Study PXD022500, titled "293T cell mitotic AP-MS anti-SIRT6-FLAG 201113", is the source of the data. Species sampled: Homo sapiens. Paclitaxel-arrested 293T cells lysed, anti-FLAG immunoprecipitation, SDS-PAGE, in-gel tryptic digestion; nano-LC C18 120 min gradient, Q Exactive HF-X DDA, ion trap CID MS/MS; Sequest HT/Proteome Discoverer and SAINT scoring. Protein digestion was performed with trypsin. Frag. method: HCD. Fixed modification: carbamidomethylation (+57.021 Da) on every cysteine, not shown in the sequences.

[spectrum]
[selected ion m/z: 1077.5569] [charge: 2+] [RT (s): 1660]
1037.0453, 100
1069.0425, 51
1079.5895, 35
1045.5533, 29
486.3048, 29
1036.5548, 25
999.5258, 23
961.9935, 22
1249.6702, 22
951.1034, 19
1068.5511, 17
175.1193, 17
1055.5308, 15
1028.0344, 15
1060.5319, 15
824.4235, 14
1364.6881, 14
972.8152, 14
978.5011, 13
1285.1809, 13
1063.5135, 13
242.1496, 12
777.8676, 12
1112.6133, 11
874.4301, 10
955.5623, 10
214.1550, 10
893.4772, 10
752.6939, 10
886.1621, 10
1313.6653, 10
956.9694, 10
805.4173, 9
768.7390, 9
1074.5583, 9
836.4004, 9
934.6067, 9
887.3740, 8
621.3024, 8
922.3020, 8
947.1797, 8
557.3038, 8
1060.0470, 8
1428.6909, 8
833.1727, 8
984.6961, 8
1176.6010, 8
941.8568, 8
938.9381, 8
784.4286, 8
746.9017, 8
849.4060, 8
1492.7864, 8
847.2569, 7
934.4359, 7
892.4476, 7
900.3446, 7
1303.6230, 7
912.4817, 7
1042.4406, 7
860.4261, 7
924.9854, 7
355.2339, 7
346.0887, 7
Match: QLIQDKDHLSQQVGM[Oxidation]LER - near certain
Modified residues: oxidation on M15; Monoisotopic mass: 2153.0899 Da; Error: +4.3 ppm; Backbone bonds with an ion: 9 of 17; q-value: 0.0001; Source protein: FYVE and coiled-coil domain-containing protein 1 (FYCO1, Q9BQS8); Taxon: Homo sapiens; Observed mass: 2153.099 Da; Order taken from the database: Q1-L2, D5-K6, S10-V13, G14-E17
Matched peaks:
m/z 175.12: y1
m/z 214.16: a2
m/z 242.15: b2
m/z 355.23: b3
m/z 557.30: y5-CH4SO
m/z 621.30: y5
m/z 784.43: y7-CH4SO
m/z 824.42: b7-NH3
m/z 836.40: y14++
m/z 860.43: b15-H2O++
m/z 924.99: y16-CH4SO++
m/z 956.97: y16++
m/z 978.50: b8
m/z 999.53: y9-CH4SO
m/z 1045.55: p-CH4SO++
m/z 1063.51: y9
m/z 1068.55: p-H2O++
m/z 1069.04: p-NH3++
m/z 1074.56: b9-NH3
m/z 1176.60: y10
m/z 1249.67: y11-CH4SO
m/z 1313.67: y11
m/z 1364.69: y12-CH4SO
m/z 1428.69: y12
m/z 1492.79: y13-CH4SO